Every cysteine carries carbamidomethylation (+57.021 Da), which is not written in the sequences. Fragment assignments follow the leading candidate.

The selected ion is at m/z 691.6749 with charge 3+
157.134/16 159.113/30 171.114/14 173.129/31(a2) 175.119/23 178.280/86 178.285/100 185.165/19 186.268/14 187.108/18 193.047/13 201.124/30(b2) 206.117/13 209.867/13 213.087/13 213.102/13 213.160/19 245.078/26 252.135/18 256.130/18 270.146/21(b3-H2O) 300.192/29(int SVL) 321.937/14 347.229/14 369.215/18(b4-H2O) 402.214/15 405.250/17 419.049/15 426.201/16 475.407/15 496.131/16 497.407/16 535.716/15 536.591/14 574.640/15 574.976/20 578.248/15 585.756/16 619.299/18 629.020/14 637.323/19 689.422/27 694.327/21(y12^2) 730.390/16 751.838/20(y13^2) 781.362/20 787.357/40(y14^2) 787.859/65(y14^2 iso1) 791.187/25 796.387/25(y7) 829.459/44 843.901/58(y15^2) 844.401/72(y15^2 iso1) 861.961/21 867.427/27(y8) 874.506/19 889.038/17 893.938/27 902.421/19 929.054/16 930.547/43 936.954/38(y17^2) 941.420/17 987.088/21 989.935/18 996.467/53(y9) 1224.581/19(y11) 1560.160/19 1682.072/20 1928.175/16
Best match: LSSVLADYDIEAAM(+15.99)TDSKK, 99%
Chemical formula: C88H145N21O34S
Share of listed intensity explained: 33%
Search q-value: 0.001
Order not shown by the fragments: L1-S2, S3-V4, D9-I10, A13-K19

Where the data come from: Conditions of this sample: organism: Bacillus subtilis; material: purified RNA polymerase complex; genotype: RNAP from helD and rpoE (delta) deletion strain; treatment: delta added; extract: SEC-enriched crosslinked peptides; fraction: SEC fraction 7. The digestion used trypsin. Which instrument? Orbitrap Fusion Lumos.